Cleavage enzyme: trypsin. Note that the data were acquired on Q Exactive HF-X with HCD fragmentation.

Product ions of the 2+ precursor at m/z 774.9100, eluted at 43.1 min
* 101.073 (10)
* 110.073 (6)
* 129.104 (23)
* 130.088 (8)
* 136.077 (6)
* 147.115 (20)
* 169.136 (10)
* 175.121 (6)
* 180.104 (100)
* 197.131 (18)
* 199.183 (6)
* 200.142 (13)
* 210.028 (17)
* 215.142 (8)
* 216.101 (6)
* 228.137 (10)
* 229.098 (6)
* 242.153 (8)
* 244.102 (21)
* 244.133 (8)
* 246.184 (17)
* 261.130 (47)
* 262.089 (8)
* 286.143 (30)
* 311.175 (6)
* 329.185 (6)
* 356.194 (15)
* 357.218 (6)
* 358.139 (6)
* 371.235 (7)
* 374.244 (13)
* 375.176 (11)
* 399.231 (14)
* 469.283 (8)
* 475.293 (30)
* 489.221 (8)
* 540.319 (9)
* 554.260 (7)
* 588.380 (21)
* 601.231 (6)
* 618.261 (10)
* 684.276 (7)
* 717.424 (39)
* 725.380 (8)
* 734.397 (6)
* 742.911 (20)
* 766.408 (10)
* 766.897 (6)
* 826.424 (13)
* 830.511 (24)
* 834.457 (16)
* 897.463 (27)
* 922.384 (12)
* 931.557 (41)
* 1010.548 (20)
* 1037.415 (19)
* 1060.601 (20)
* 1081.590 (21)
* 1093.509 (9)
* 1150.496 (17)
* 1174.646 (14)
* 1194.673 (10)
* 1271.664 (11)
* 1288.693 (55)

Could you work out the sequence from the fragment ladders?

The precursor at m/z 774.9100, charge 2+, has a neutral mass of 1547.805 Da.

y ions read from the C-terminal end; the starting point is water plus a proton (19.018):
y1 147.115: +128.097 = K
y2 246.184: +99.069 = V
y3 374.244: +128.060 = Q
y4 475.293: +101.049 = T
y5 588.380: +113.087 = L/I
y6 717.424: +129.044 = E
y7 830.511: +113.087 = L/I
y8 931.557: +101.046 = T
y9 1060.601: +129.044 = E
y10 1174.646: +114.045 = N
y11 1288.693: +114.047 = N
Mass difference, last y ion to MH+: 260.12 = a gap (could be L/I + M(+15.99), or P + Y, in either order)

From the N-terminus, the b series, with one proton (1.007) as its origin:
b2 261.130: +260.123 = a gap (could be L/I + M(+15.99), or P + Y, in either order)
b3 375.176: +114.046 = N
b4 489.221: +114.045 = N
b5 618.261: +129.040 = E

These singly charged ions give only part of the sequence: [260.123 Da]NNETLELTQVK. Any L could be I.

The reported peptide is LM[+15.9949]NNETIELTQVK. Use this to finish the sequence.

260.123 = LM[+15.9949] (calculated 260.119)
The peptide's calculated mass is 1547.787 Da.

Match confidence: very strong
Identified fragments: 147.115 is y1+, 246.184 is y2+, 374.244 is y3+, 475.293 is y4+, 588.380 is y5+, 717.424 is y6+, 830.511 is y7+, 931.557 is y8+, 1060.601 is y9+, 1174.646 is y10+, 1288.693 is y11+, 261.130 is b2+, 375.176 is b3+, 489.221 is b4+, 618.261 is b5+, 129.104 is y1-H2O+, 130.088 is y1-NH3+, 357.218 is y3-NH3+, 1271.664 is y11-NH3+, 197.131 is b2-CH4SO+, 311.175 is b3-CH4SO+, 554.260 is b5-CH4SO+, 601.231 is b5-NH3+, 742.911 is parent-CH4SO++, 329.185 is TQV internal, 358.139 is NNE internal, 101.073 is immonium Q